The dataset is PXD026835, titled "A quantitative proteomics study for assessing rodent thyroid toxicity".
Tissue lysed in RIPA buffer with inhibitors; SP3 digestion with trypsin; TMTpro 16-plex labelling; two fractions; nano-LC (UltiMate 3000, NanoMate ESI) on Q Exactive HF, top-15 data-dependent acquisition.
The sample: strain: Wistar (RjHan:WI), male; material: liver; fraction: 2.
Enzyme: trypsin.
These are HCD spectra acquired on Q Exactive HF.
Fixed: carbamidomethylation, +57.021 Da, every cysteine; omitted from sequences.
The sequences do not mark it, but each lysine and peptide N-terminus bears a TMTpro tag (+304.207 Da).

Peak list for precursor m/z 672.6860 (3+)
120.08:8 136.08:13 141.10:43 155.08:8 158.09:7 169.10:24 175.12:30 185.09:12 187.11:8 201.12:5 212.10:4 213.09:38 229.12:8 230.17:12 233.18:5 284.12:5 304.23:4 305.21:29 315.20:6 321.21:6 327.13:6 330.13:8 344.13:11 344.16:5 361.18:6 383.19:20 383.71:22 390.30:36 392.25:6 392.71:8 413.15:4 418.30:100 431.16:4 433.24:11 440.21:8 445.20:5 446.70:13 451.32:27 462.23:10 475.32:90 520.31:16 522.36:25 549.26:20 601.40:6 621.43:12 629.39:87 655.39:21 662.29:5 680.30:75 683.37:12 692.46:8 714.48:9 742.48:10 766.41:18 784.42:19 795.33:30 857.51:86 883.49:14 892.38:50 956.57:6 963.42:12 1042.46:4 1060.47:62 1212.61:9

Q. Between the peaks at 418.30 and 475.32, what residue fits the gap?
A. Taking the difference yields 57.02, in agreement with glycine (G), residue mass 57.02.

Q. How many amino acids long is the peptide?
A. Residue count: 17.

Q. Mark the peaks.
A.
  175.12 y1 +R
  361.18 y3 +GE
  462.23 y4 +T
  549.26 y5 +S
  680.30 y6 +M
  795.33 y7 +D
  892.38 y8 +P
  446.70 y8^2+
  963.42 y9 +A
  1060.47 y10 +P
  418.30 b1 +I
  475.32 b2 +G
  629.39 b4 +PG
  742.48 b5 +I
  857.51 b6 +D
  956.57 b7 +V
  158.09 y1-NH3
  344.16 y3-NH3
  445.20 y4-NH3
  662.29 y6-H2O
  1042.46 y10-H2O
  390.30 a1
  601.40 a4
  714.48 a5
  141.10 internal PA-CO
  155.08 internal GP
  169.10 internal PA
  185.09 internal PD-CO
  201.12 internal ID-CO
  212.10 internal GPG
  213.09 internal PD
  229.12 internal ID
  284.12 internal APD
  344.13 internal PDM
  383.19 internal PGID
  431.16 internal PDMS
  305.21 whole tag

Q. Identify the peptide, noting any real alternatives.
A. IGPGIDVPAPDMSTGER (99%)